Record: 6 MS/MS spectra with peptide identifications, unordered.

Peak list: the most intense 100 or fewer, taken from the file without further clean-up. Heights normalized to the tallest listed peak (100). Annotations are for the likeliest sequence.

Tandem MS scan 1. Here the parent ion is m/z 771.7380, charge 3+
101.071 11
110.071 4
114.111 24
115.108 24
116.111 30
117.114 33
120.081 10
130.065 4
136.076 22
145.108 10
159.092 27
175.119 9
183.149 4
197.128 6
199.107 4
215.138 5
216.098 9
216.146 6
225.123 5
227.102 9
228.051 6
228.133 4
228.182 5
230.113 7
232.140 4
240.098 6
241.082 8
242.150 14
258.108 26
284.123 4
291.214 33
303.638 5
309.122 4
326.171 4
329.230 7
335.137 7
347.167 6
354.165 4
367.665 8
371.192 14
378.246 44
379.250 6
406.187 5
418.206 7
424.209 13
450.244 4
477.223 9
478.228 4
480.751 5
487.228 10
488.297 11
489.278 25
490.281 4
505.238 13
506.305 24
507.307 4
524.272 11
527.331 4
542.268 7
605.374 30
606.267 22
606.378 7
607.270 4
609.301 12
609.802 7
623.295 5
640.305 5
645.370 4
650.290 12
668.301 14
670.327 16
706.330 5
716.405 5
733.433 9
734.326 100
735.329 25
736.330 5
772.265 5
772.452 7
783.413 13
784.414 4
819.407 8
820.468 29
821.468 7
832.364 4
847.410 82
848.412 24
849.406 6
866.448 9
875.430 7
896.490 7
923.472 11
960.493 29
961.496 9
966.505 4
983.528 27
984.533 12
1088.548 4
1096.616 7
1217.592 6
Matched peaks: {"291.214": "y1", "378.246": "y2", "506.305": "y3", "605.374": "y4", "733.433": "y5", "820.468": "y6", "983.528": "y7", "1096.616": "y8", "406.187": "b2", "477.223": "b3", "606.267": "b4", "734.326": "b5", "847.410": "b6", "960.493": "b7", "1088.548": "b8", "1217.592": "b9", "488.297": "y3-H2O", "489.278": "y3-NH3", "716.405": "y5-NH3", "966.505": "y7-NH3", "542.268": "b4-CH4SO", "670.327": "b5-CH4SO", "783.413": "b6-CH4SO", "896.490": "b7-CH4SO", "706.330": "a5", "216.098": "internal SQ", "228.133": "internal QV", "230.113": "internal EQ-CO", "240.098": "internal EQ-H2O", "242.150": "internal QI", "258.108": "internal EQ", "371.192": "internal EQI", "478.228": "internal YSQV", "101.071": "Imm-Q", "136.076": "Imm-Y", "145.108": "intact tag", "114.111": "reporter", "115.108": "reporter", "116.111": "reporter", "117.114": "reporter", "379.250": "y2 13C", "490.281": "y3-NH3 13C", "507.307": "y3 13C", "606.378": "y4 13C", "607.270": "b4 13C", "735.329": "b5 13C", "736.330": "b5 13C2", "784.414": "b6-CH4SO 13C", "821.468": "y6 13C", "848.412": "b6 13C", "961.496": "b7 13C", "984.533": "y7 13C"}
Candidates, best first:
* (itraq4)-NM(ox)AEQIIQEIYSQVQSK(itraq4) [0.99]

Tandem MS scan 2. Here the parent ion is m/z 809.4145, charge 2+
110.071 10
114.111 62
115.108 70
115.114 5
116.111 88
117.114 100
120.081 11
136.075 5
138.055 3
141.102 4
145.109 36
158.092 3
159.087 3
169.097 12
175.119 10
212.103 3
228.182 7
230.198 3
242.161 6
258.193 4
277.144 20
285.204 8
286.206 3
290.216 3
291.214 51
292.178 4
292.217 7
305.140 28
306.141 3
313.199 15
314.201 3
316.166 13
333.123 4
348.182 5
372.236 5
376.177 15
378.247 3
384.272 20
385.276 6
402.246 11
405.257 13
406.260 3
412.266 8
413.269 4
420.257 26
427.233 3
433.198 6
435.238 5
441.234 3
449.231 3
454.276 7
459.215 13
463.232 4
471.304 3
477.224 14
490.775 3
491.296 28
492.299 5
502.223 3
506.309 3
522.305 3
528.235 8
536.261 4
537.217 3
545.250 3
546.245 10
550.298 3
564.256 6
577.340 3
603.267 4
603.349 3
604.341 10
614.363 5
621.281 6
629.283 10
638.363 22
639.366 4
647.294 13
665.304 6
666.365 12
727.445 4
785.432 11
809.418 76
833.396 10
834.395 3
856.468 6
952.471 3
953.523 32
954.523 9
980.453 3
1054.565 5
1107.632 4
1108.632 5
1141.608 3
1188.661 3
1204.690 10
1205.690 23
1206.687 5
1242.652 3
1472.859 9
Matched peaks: {"291.214": "y1", "420.257": "y2", "491.296": "y3", "638.363": "y4", "785.432": "y5", "856.468": "y6", "953.523": "y7", "1054.565": "y8", "1141.608": "y9", "1242.652": "y10", "305.140": "b1", "376.177": "b2", "477.224": "b3", "564.256": "b4", "665.304": "b5", "833.396": "b7", "980.453": "b8", "402.246": "y2-H2O", "459.215": "b3-H2O", "546.245": "b4-H2O", "647.294": "b5-H2O", "277.144": "a1", "348.182": "a2", "449.231": "a3", "536.261": "a4", "952.471": "a8", "809.418": "prec²⁺", "141.102": "internal PA-CO", "169.097": "internal PA", "316.166": "internal PAF", "463.232": "internal PAFF", "120.081": "Imm-F", "145.109": "intact tag", "114.111": "reporter", "115.108": "reporter", "115.114": "reporter", "116.111": "reporter", "117.114": "reporter", "292.217": "y1 13C", "306.141": "b1 13C", "492.299": "y3 13C", "639.366": "y4 13C", "834.395": "b7 13C", "954.523": "y7 13C"}
Candidates, best first:
* (itraq4)-C(cam)ATSTPAFFAEK(itraq4) [0.99]

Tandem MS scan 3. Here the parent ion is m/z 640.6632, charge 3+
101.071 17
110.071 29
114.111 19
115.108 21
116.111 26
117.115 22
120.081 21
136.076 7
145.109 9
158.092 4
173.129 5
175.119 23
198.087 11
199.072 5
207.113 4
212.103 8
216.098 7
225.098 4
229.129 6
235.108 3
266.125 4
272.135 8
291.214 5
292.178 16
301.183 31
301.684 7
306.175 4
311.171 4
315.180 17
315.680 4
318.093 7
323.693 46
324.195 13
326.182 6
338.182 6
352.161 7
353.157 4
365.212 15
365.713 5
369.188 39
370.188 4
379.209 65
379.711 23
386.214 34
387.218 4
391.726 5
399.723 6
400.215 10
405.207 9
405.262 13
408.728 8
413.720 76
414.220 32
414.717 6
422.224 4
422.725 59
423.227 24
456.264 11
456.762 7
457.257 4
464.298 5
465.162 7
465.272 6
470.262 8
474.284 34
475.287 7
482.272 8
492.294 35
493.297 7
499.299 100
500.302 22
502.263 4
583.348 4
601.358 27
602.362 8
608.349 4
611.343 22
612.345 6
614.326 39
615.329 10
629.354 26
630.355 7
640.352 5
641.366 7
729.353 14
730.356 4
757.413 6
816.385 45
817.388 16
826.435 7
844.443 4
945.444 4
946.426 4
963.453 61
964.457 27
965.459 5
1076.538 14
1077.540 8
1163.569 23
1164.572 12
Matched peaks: {"175.119": "y1", "386.214": "y3", "499.299": "y4", "614.326": "y5", "729.353": "y6", "816.385": "y7", "963.453": "y8", "1076.538": "y9", "1163.569": "y10", "292.178": "b1", "405.262": "b2", "492.294": "b3", "629.354": "b4", "315.180": "b4²⁺", "757.413": "b5", "379.209": "b5²⁺", "844.443": "b6", "422.725": "b6²⁺", "158.092": "y1-NH3", "272.135": "y2-NH3", "369.188": "y3-NH3", "482.272": "y4-NH3", "945.444": "y8-H2O", "946.426": "y8-NH3", "474.284": "b3-H2O", "611.343": "b4-H2O", "306.175": "b4-H2O²⁺", "826.435": "b6-H2O", "413.720": "b6-H2O²⁺", "470.262": "b7-H2O²⁺", "464.298": "a3", "601.358": "a4", "198.087": "internal QS-H2O", "207.113": "internal FS-CO", "212.103": "internal PN", "216.098": "internal QS", "225.098": "internal SH", "235.108": "internal FS", "266.125": "internal HQ", "318.093": "internal SDD", "338.182": "internal LSH", "353.157": "internal SHQ", "465.162": "internal FSDD", "101.071": "Imm-Q", "110.071": "Imm-H", "120.081": "Imm-F", "145.109": "intact tag", "114.111": "reporter", "115.108": "reporter", "116.111": "reporter", "117.115": "reporter", "315.680": "b4²⁺ 13C", "370.188": "y3-NH3 13C", "379.711": "b5²⁺ 13C", "387.218": "y3 13C", "414.220": "b6-H2O²⁺ 13C", "423.227": "b6²⁺ 13C", "475.287": "b3-H2O 13C", "493.297": "b3 13C", "500.302": "y4 13C", "602.362": "a4 13C", "612.345": "b4-H2O 13C", "615.329": "y5 13C", "630.355": "b4 13C", "730.356": "y6 13C", "817.388": "y7 13C", "964.457": "y8 13C", "965.459": "y8 13C2", "1077.540": "y9 13C", "1164.572": "y10 13C"}
Candidates, best first:
* (itraq4)-FLSHQSIFSDDLPNR [0.99]

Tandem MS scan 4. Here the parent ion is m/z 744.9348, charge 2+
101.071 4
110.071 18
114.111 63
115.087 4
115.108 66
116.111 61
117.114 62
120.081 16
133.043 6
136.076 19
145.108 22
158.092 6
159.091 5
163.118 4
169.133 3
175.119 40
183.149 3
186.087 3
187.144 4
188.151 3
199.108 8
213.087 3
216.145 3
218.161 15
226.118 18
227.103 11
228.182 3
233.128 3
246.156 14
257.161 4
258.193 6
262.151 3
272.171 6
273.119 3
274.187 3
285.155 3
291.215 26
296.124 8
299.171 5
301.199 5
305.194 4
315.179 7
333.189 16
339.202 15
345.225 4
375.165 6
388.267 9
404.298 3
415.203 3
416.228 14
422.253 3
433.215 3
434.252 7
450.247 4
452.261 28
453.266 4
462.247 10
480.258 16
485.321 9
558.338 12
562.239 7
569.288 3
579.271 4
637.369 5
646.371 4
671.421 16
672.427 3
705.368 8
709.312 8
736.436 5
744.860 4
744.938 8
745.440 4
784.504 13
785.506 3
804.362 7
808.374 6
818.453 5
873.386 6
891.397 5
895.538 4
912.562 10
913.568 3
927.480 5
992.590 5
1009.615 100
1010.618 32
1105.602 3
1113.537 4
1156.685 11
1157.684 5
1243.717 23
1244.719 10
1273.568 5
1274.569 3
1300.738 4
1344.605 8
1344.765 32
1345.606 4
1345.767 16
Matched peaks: {"175.119": "y1", "274.187": "y2", "558.338": "y5", "671.421": "y6", "784.504": "y7", "912.562": "y8", "1009.615": "y9", "1156.685": "y10", "1243.717": "y11", "246.156": "b1", "333.189": "b2", "480.258": "b3", "705.368": "b5", "818.453": "b6", "158.092": "y1-NH3", "257.161": "y2-NH3", "895.538": "y8-NH3", "992.590": "y9-NH3", "315.179": "b2-H2O", "462.247": "b3-H2O", "218.161": "a1", "305.194": "a2", "452.261": "a3", "744.938": "prec²⁺", "186.087": "internal GQ", "226.118": "internal PQ", "285.155": "internal GQV", "299.171": "internal LGQ", "339.202": "internal PQI", "637.369": "internal PQILGQ", "101.071": "Imm-Q", "120.081": "Imm-F", "145.108": "intact tag", "114.111": "reporter", "115.108": "reporter", "116.111": "reporter", "117.114": "reporter", "453.266": "a3 13C", "672.427": "y6 13C", "745.440": "prec²⁺ 13C", "785.506": "y7 13C", "913.568": "y8 13C", "1010.618": "y9 13C", "1157.684": "y10 13C", "1244.719": "y11 13C"}
Candidates, best first:
* (itraq4)-TSFPQILGQVVR [0.99]

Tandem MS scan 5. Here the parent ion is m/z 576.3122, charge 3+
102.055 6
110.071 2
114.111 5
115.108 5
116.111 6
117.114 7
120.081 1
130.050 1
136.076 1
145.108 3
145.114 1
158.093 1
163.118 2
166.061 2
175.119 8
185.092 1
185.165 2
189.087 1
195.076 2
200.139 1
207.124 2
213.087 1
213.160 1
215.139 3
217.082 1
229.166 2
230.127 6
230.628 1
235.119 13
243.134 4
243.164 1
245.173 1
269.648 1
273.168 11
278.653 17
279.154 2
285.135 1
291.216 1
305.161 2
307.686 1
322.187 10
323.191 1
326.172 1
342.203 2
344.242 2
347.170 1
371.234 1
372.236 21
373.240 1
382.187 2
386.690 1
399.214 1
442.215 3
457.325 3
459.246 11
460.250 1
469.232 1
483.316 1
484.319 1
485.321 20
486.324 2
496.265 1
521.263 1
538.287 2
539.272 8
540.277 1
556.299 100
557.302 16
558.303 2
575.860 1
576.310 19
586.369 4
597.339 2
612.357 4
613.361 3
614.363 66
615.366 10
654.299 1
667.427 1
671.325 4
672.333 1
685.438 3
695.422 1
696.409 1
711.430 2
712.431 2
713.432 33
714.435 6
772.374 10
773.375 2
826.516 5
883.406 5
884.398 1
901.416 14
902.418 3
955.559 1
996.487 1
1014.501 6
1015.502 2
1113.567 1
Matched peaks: {"175.119": "y1", "322.187": "y2", "459.246": "y3", "230.127": "y3²⁺", "556.299": "y4", "278.653": "y4²⁺", "671.325": "y5", "772.374": "y6", "386.690": "y6²⁺", "901.416": "y7", "1014.501": "y8", "1113.567": "y9", "273.168": "b1", "372.236": "b2", "485.321": "b3", "614.363": "b4", "713.432": "b5", "826.516": "b6", "955.559": "b7", "158.093": "y1-NH3", "305.161": "y2-NH3", "442.215": "y3-NH3", "538.287": "y4-H2O", "539.272": "y4-NH3", "654.299": "y5-NH3", "883.406": "y7-H2O", "884.398": "y7-NH3", "996.487": "y8-H2O", "597.339": "b4-NH3", "695.422": "b5-H2O", "696.409": "b5-NH3", "245.173": "a1", "344.242": "a2", "457.325": "a3", "586.369": "a4", "685.438": "a5", "576.310": "prec³⁺", "185.092": "internal DP-CO", "185.165": "internal VI-CO", "189.087": "internal TD-CO", "207.124": "internal PH-CO", "213.087": "internal DP", "213.160": "internal VI", "215.139": "internal IE-CO", "217.082": "internal TD", "235.119": "internal PH", "243.134": "internal IE", "285.135": "internal HF", "342.203": "internal VIE", "382.187": "internal PHF", "102.055": "Imm-E", "110.071": "Imm-H", "120.081": "Imm-F", "145.108": "intact tag", "114.111": "reporter", "115.108": "reporter", "116.111": "reporter", "117.114": "reporter", "230.628": "y3²⁺ 13C", "279.154": "y4²⁺ 13C", "323.191": "y2 13C", "373.240": "b2 13C", "460.250": "y3 13C", "486.324": "b3 13C", "540.277": "y4-NH3 13C", "557.302": "y4 13C", "558.303": "y4 13C2", "615.366": "b4 13C", "672.333": "y5 13C", "714.435": "b5 13C", "773.375": "y6 13C", "902.418": "y7 13C", "1015.502": "y8 13C"}
Candidates, best first:
* (itraq4)-QVIEVLETDPHFR [0.99]

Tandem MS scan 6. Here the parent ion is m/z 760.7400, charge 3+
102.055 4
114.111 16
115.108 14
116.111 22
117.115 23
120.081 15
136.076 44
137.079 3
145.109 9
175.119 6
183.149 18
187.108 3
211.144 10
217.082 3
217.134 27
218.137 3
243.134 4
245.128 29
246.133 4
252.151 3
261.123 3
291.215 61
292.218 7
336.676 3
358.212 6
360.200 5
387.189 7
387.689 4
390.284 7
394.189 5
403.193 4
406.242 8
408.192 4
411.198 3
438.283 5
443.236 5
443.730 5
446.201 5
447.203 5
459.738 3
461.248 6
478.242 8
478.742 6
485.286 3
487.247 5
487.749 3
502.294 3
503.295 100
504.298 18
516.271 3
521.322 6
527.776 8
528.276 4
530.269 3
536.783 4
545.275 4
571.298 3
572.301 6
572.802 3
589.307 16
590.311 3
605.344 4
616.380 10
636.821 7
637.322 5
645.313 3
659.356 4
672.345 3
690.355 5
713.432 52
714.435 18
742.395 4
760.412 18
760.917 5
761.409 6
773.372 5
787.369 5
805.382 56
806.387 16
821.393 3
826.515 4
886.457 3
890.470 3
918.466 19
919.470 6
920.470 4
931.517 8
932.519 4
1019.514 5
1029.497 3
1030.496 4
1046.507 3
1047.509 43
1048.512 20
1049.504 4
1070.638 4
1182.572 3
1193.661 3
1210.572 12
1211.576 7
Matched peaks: {"291.215": "y1", "406.242": "y2", "503.295": "y3", "252.151": "y3²⁺", "616.380": "y4", "713.432": "y5", "826.515": "y6", "1070.638": "y8", "360.200": "b3", "461.248": "b4", "589.307": "b5", "690.355": "b6", "805.382": "b7", "918.466": "b8", "1047.509": "b9", "1210.572": "b10", "485.286": "y3-H2O", "443.236": "b4-H2O", "571.298": "b5-H2O", "672.345": "b6-H2O", "787.369": "b7-H2O", "1029.497": "b9-H2O", "890.470": "a8", "1019.514": "a9", "1182.572": "a10", "183.149": "internal IP-CO", "211.144": "internal IP", "217.082": "internal TD", "217.134": "internal PF-CO", "243.134": "internal LE", "245.128": "internal PF", "261.123": "internal YP", "358.212": "internal PFI", "408.192": "internal YPF", "102.055": "Imm-E", "120.081": "Imm-F", "136.076": "Imm-Y", "145.109": "intact tag", "114.111": "reporter", "115.108": "reporter", "116.111": "reporter", "117.115": "reporter", "137.079": "Imm-Y 13C", "218.137": "internal PF-CO 13C", "246.133": "internal PF 13C", "292.218": "y1 13C", "504.298": "y3 13C", "590.311": "b5 13C", "714.435": "y5 13C", "806.387": "b7 13C", "919.470": "b8 13C", "920.470": "b8 13C2", "1030.496": "b9-H2O 13C", "1048.512": "b9 13C", "1211.576": "b10 13C"}
Candidates, best first:
* (itraq4)-SAGTQTDLEYPFIPLPDK(itraq4) [0.99]

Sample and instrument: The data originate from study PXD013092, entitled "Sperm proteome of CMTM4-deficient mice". The sample was sourced from Mus musculus. Protease used: trypsin. Measurements were performed with Q Exactive as the instrument.